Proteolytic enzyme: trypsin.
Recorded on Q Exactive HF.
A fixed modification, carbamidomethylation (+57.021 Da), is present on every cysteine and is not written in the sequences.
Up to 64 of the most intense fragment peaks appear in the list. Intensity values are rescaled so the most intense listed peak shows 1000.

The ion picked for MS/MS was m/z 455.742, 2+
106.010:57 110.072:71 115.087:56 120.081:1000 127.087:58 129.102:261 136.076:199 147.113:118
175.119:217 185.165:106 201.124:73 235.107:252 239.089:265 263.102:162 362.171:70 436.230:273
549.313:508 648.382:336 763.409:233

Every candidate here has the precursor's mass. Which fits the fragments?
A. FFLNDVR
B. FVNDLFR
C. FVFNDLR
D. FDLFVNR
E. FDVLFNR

E, which is FDVLFNR.

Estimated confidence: confident
Fragment annotation: 120.081 is immonium F, 175.119 is y1, 235.107 is a2, 263.102 is b2, 362.171 is b3, 436.230 is y3, 549.313 is y4, 648.382 is y5, 763.409 is y6